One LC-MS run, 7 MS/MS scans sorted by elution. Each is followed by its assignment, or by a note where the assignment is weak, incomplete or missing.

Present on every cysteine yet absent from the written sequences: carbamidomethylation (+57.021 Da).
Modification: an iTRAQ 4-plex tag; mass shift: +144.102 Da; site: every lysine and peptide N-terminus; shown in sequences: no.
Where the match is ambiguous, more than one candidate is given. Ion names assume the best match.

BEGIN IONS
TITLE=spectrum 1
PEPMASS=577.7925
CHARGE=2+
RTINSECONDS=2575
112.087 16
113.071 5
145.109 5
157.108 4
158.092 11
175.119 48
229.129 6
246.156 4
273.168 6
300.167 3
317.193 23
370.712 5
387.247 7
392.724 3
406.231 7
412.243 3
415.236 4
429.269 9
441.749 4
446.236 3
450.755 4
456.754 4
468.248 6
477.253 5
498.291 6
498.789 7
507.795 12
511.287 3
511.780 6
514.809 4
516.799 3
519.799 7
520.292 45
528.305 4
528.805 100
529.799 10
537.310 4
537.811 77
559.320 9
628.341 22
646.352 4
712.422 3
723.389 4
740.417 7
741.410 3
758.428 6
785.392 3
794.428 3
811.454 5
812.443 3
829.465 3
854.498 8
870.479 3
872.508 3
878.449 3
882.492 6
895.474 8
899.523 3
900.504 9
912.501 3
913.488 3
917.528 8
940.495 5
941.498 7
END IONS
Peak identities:
* 112.087 = immonium R-NH3
* 145.109 = intact tag
* 157.108 = y1-H2O
* 158.092 = y1-NH3
* 175.119 = y1
* 229.129 = y2-NH3
* 246.156 = y2
* 273.168 = b1
* 300.167 = y3-NH3
* 317.193 = y3
* 370.712 = b5-H3PO4++
* 392.724 = y7-H3PO4++
* 406.231 = b6-H3PO4++
* 412.243 = b2-NH3
* 429.269 = b2
* 441.749 = b7-H3PO4++
* 446.236 = y4
* 498.291 = b3-H3PO4
* 528.805 = precursor-H3PO4++
* 559.320 = y5
* 628.341 = y6-H3PO4
* 740.417 = b5-H3PO4
* 811.454 = b6-H3PO4
* 882.492 = b7-H3PO4
Best match: QRS[Phospho]LEAAR (99%)
Calculated mass: 1153.5727 Da
Protein: Intersectin-1 (Itsn1, Q9Z0R4)

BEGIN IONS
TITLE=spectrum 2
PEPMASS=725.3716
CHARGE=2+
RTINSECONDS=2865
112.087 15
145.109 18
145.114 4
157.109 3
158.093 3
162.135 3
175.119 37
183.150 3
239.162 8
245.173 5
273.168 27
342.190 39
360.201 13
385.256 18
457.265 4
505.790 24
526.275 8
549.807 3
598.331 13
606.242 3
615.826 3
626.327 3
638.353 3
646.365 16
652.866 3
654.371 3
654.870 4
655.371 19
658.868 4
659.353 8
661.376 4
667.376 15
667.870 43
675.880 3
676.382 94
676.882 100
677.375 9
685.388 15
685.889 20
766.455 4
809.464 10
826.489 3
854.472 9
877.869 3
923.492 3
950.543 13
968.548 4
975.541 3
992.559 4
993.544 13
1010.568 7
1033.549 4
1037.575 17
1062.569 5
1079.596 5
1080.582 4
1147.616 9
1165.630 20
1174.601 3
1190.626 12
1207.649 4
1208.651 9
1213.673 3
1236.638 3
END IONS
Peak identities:
* 112.087 = immonium R-NH3
* 145.109 = intact tag
* 157.109 = y1-H2O
* 158.093 = y1-NH3
* 175.119 = y1
* 245.173 = a1
* 273.168 = b1
* 342.190 = b2-H3PO4
* 385.256 = y3
* 457.265 = y8++
* 505.790 = y9++
* 526.275 = b4-H3PO4
* 606.242 = b4-H2O
* 626.327 = internal-PSPSTR
* 676.382 = precursor-H3PO4++
* 676.882 = precursor-H3PO4++ isotope
* 809.464 = y7-NH3
* 826.489 = y7
* 992.559 = y9-H2O
* 993.544 = y9-NH3
* 1010.568 = y9
* 1079.596 = y10-H3PO4
Best match: QS[Phospho]PSPSTRPIR (98%)
Calculated mass: 1448.7259 Da
Protein: Serine/arginine repetitive matrix protein 1 (Srrm1, Q52KI8)

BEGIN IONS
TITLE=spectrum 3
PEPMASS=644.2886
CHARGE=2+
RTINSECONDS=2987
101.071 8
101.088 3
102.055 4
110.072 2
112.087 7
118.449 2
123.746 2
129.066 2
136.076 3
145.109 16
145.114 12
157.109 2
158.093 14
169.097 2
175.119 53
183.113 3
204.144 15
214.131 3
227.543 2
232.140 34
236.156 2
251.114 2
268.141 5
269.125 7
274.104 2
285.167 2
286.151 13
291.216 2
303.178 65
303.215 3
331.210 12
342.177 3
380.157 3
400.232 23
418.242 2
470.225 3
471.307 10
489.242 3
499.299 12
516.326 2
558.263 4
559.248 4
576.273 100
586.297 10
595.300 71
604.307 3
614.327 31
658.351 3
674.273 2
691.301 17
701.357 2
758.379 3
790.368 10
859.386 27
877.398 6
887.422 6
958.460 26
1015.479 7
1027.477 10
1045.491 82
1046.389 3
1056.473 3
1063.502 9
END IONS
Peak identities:
* 101.071 = immonium Q
* 102.055 = immonium E
* 112.087 = immonium R-NH3
* 145.109 = intact tag
* 157.109 = y1-H2O
* 158.093 = y1-NH3
* 175.119 = y1
* 204.144 = a1
* 232.140 = b1
* 274.104 = internal-SGE
* 285.167 = y2-H2O
* 286.151 = y2-NH3
* 303.178 = y2
* 303.215 = a2
* 331.210 = b2
* 400.232 = b3-H3PO4
* 489.242 = y4
* 499.299 = b4-H3PO4
* 558.263 = y5-H2O
* 559.248 = y5-NH3
* 576.273 = y5
* 595.300 = precursor-H3PO4++
* 614.327 = b5-H3PO4
* 674.273 = y6-NH3
* 691.301 = y6
* 701.357 = b6-H3PO4
* 758.379 = b7-H3PO4
* 790.368 = y7
* 859.386 = y8-H3PO4
* 887.422 = b8-H3PO4
* 958.460 = y9-H3PO4
* 1015.479 = b9-H3PO4
Best match: SVS[Phospho]VDSGEQR (99%)
Calculated mass: 1286.5626 Da
Protein: B-cell CLL/lymphoma 9-like protein (Bcl9l, Q67FY2)

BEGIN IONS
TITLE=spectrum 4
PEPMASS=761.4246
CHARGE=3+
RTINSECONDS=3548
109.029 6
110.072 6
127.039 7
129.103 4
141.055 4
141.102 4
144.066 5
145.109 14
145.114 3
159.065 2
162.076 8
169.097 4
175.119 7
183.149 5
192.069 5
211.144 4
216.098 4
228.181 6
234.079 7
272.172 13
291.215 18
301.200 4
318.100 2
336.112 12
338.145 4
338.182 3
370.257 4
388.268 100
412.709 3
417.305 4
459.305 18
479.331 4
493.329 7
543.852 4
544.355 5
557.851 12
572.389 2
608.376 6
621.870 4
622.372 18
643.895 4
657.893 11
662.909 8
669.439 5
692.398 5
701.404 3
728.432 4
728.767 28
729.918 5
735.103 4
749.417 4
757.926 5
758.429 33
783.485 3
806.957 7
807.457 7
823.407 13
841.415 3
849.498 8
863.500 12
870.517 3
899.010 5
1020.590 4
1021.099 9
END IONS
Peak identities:
* 141.102 = internal-AP-CO
* 145.109 = intact tag
* 169.097 = internal-AP
* 183.149 = internal-PL-CO
* 211.144 = internal-PL
* 216.098 = internal-ASG
* 291.215 = y1
* 370.257 = y2-H2O
* 388.268 = y2
* 417.305 = b1
* 459.305 = y3
* 493.329 = b5-H3PO4++
* 557.851 = b6-H3PO4++
* 572.389 = y4
* 622.372 = b7-H3PO4++
* 657.893 = b8-H3PO4++
* 669.439 = y5
* 701.404 = b9-H3PO4++
* 728.767 = precursor-H3PO4+++
* 729.918 = b10-H3PO4++
* 758.429 = b11-H3PO4++
* 783.485 = y7
* 806.957 = b12-H3PO4++
* 807.457 = b12-H3PO4++ isotope
* 863.500 = b13-H3PO4++
* 870.517 = y8
* 899.010 = b14-H3PO4++
Best match: KVS[Phospho]KQEEASGGPLAPK (99%)
Calculated mass: 2281.2530 Da
Protein: Vasodilator-stimulated phosphoprotein (Vasp, P70460)

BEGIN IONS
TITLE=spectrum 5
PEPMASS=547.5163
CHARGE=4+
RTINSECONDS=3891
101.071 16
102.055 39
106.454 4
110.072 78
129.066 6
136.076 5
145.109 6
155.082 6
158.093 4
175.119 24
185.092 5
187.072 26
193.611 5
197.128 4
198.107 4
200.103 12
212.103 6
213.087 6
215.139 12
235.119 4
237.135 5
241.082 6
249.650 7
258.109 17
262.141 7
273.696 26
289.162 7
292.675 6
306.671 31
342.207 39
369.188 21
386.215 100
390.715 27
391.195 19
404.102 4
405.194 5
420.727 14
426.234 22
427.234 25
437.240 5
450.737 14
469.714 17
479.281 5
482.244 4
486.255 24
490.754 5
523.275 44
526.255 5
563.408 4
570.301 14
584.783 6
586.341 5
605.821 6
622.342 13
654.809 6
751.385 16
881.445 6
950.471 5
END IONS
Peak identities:
* 101.071 = immonium Q
* 102.055 = immonium E
* 110.072 = immonium H
* 145.109 = intact tag
* 155.082 = internal-PG
* 158.093 = y1-NH3
* 175.119 = y1
* 187.072 = internal-GE
* 193.611 = y4++
* 200.103 = internal-AQ
* 212.103 = internal-PGG
* 215.139 = b2++
* 235.119 = internal-HP
* 237.135 = internal-VH
* 249.650 = b3-H3PO4++
* 258.109 = internal-QE
* 262.141 = y5++
* 289.162 = y3
* 306.671 = b4-H3PO4++
* 369.188 = y4-NH3
* 386.215 = y4
* 405.194 = b5++
* 420.727 = b6-H3PO4++
* 469.714 = b6++
* 523.275 = y5
* 526.255 = b7++
* 570.301 = b9-H3PO4++
* 605.821 = b10-H3PO4++
* 622.342 = y6
* 654.809 = b10++
* 751.385 = y7
Best match: RQS[Phospho]NVELGEAQEVHPGGR (99%)
Calculated mass: 2186.0351 Da
Protein: Protein Shroom3 (Shroom3, Q9QXN0)

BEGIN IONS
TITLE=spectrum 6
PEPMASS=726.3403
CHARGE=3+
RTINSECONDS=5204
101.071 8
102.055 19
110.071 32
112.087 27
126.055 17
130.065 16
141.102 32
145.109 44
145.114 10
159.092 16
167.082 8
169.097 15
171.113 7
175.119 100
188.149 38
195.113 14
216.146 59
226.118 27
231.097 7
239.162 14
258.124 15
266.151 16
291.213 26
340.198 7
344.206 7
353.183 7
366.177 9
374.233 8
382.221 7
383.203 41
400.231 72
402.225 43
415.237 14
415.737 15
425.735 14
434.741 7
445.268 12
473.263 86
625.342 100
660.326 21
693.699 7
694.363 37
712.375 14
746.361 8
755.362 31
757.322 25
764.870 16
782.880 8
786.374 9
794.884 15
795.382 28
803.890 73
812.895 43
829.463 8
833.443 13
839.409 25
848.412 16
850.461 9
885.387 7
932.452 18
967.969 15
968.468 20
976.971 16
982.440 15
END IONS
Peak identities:
* 101.071 = immonium Q
* 112.087 = immonium R-NH3
* 141.102 = internal-AP-CO
* 145.109 = intact tag
* 159.092 = immonium W
* 169.097 = internal-AP
* 175.119 = y1
* 188.149 = a1
* 195.113 = internal-PP
* 216.146 = b1
* 226.118 = internal-PQ
* 258.124 = internal-WA
* 266.151 = internal-APP
* 353.183 = internal-PPAS
* 374.233 = a2
* 382.221 = y3-H2O
* 383.203 = y3-NH3
* 400.231 = y3
* 402.225 = b2
* 425.735 = y7-H3PO4++
* 445.268 = a3
* 473.263 = b3
* 625.342 = y5
* 694.363 = y6-H3PO4
* 755.362 = y14-H3PO4++
* 803.890 = y15-H3PO4++
* 839.409 = y16-H3PO4++
* 850.461 = y7-H3PO4
* 932.452 = y17-H3PO4++
Best match: AWAPPASSMADRS[Phospho]PQPQR (60%) / AWAPPAS[Phospho]SMADRSPQPQR (25%) / AWAPPASS[Phospho]MADRSPQPQR (15%)
The peaks do not settle the modification site.
Protein: Synaptopodin (Synpo, Q8CC35)

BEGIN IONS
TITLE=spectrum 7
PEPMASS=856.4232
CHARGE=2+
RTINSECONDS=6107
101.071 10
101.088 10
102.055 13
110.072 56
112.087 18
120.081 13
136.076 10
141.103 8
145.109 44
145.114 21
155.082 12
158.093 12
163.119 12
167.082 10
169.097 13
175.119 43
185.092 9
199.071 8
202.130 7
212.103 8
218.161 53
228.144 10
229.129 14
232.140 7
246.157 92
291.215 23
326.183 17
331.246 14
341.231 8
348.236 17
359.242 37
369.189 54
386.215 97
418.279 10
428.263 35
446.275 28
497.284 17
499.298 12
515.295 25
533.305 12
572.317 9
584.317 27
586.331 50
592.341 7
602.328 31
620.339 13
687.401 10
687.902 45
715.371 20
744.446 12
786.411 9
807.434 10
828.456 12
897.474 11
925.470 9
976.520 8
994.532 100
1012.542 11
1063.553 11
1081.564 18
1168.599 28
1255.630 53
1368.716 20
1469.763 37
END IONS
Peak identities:
* 102.055 = immonium E
* 112.087 = immonium R-NH3
* 145.109 = intact tag
* 155.082 = internal-PG
* 158.093 = y1-NH3
* 167.082 = internal-SP-H2O
* 175.119 = y1
* 185.092 = internal-SP
* 212.103 = internal-PGG
* 218.161 = a1
* 232.140 = y2
* 246.157 = b1
* 331.246 = a2
* 341.231 = b2-H2O
* 359.242 = b2
* 369.189 = y4-NH3
* 386.215 = y4
* 418.279 = a3
* 428.263 = b3-H2O
* 446.275 = b3
* 499.298 = y5
* 515.295 = b4-H2O
* 533.305 = b4
* 586.331 = y6
* 592.341 = a5
* 602.328 = b5-H2O
* 620.339 = b5
* 715.371 = y7
* 786.411 = b7-H3PO4
* 807.434 = precursor-H3PO4++
* 828.456 = y8
* 897.474 = y9-H3PO4
* 994.532 = y10-H3PO4
* 1081.564 = y11-H3PO4
* 1168.599 = y12-H3PO4
* 1255.630 = y13-H3PO4
* 1368.716 = y14-H3PO4
Best match: TISSSPS[Phospho]IESLPGGR (95%)
Calculated mass: 1710.8311 Da
Protein: TBC1 domain family member 5 (Tbc1d5, Q80XQ2)

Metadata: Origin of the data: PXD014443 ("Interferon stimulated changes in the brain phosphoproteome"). Species sampled: Mus musculus. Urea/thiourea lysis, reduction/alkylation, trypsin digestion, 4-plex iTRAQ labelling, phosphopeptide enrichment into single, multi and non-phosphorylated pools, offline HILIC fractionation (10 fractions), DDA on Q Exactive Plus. The sample: material: primary astrocytes; extract: singly phosphorylated peptides; fraction: 2. The digest was prepared with trypsin.